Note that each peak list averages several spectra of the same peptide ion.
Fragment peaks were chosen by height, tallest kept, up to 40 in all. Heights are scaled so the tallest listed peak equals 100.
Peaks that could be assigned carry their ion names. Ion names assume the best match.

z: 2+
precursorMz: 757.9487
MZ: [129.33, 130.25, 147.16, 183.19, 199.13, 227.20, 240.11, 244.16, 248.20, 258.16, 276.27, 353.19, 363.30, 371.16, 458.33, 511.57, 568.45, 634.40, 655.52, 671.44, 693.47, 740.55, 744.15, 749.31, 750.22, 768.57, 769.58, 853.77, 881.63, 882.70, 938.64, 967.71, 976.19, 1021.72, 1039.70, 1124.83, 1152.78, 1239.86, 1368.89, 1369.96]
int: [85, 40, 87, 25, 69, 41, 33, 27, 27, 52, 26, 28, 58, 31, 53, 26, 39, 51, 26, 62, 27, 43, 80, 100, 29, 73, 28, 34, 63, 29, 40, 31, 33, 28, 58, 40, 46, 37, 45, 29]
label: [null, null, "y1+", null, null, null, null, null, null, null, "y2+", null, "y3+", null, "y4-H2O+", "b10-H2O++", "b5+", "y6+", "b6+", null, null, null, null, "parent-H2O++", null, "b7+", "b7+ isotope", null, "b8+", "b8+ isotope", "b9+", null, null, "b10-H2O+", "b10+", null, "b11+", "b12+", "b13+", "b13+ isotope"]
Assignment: RINALSIIGTLSEK
Match probability: 0.99
Other candidates: nothing close
Mods: none
Molecular formula: C66H119N19O21
Calculated monoisotopic mass: 1513.8828 Da
Order not shown by the fragments: R1-L5

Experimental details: Origin (species): Zea mays. Note that fragmentation was by HCD. Fragment masses are of low resolution, good to about 0.5 m/z.